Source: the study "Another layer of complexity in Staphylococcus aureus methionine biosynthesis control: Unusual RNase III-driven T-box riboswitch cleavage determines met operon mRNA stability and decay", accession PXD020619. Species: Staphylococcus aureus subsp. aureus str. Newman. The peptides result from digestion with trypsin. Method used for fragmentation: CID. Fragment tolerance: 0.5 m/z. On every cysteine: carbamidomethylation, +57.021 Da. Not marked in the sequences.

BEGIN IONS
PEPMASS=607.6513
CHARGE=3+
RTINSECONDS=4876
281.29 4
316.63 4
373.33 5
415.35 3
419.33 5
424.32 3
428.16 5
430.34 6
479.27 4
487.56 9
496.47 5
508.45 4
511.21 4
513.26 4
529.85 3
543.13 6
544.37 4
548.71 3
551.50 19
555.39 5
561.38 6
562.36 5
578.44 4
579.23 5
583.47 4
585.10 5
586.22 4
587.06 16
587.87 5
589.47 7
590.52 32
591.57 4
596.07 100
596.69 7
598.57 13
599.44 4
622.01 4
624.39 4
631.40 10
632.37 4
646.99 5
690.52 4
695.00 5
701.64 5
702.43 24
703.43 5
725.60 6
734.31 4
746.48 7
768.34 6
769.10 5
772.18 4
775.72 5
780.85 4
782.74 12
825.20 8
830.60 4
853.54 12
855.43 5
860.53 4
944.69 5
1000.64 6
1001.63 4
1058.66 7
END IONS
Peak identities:
mz,ion
415.35,y3+
487.56,b9-H2O++
529.85,y9++
551.50,b10-H2O++
579.23,b5+
596.07,b11++
622.01,y11++
631.40,y5+
690.52,y12++
702.43,y6+
703.43,y6+ iso1
782.74,y14++
825.20,b15-H2O++
830.60,y7+
1058.66,y9+
ID: QEIAHALNNQASEFLK(+8) (prob. 99%)
Modified residues: a heavy SILAC label on K16; Backbone bonds with an ion: 8 of 15; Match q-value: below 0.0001; Protein: Uncharacterized protein (NWMN_1504, A0A0H3K8G4); Protein's organism: Staphylococcus aureus; Measured neutral mass: 1819.932 Da